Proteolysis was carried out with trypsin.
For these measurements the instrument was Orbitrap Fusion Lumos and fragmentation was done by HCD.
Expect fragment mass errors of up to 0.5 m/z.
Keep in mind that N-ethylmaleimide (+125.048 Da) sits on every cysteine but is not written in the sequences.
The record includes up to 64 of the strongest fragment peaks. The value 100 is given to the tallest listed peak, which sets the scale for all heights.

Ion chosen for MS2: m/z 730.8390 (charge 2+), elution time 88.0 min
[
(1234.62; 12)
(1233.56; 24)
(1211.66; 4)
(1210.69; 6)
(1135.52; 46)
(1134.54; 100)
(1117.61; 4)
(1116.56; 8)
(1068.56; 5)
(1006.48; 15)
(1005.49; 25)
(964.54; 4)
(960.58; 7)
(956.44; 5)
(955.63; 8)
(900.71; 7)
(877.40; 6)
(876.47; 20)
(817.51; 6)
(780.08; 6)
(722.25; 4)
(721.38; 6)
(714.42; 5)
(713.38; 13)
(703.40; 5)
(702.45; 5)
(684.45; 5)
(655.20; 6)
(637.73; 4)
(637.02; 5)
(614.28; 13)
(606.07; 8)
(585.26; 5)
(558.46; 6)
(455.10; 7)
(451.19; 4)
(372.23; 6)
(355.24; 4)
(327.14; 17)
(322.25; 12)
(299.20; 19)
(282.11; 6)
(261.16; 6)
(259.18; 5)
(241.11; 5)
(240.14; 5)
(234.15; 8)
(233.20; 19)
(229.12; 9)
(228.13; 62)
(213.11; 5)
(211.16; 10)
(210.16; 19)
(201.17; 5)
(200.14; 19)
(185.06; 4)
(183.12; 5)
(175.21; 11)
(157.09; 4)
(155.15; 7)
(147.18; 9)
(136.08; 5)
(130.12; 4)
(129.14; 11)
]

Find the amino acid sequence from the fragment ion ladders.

Precursor m/z = 730.8390, charge = 2+, neutral mass = 1459.663 Da.

We read the y series from the C-terminus, starting from water plus a proton (19.018):
y1 175.21: +156.19 = R
y2 322.25: +147.04 = F
y3 451.19: +128.94 = E
y4 614.28: +163.09 = Y
y5 713.38: +99.10 = V
y6 876.47: +163.09 = Y
y7 1005.49: +129.02 = E
y8 1134.54: +129.05 = E
y9 1233.56: +99.02 = V
Between the last y ion and the whole peptide (MH+): 227.11 = a mass that would fit A + R, or K/Q + V, or L/I + N

b ladder, starting at 1.007 for a proton, read from the N-terminus:
b2 228.13: +227.12 = a mass that would fit A + R, or K/Q + V, or L/I + N
b3 327.14: +99.01 = V
b5 585.26: +258.12 = a gap consistent with E + E

Putting the steps together: <gap 227.12>VEEYVYEFR. This is not a full sequence.

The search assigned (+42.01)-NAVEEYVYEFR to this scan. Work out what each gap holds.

- (+42.01)-NA: calculated 227.091, observed 227.12
Its calculated mass is 1459.662 Da, and the precursor gives 1459.663.

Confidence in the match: fairly confident
Ion assignments: 1134.54: y8+, 228.13: b2+, 1135.52: y8+ M+1, 1005.49: y7+, 1233.56: y9+, 876.47: y6+, 200.14: a2+, 299.20: a3+, 210.16: b2-H2O+, 327.14: b3+, 1006.48: y7+ M+1, 713.38: y5+, 614.28: y4+, 1234.62: y9+ M+1, 322.25: y2+, 129.14: a1+, 175.21: y1+, 1116.56: y8-H2O+, 877.40: y6+ M+1, 136.08: immonium Y, 714.42: y5+ M+1, 585.26: b5+, 451.19: y3+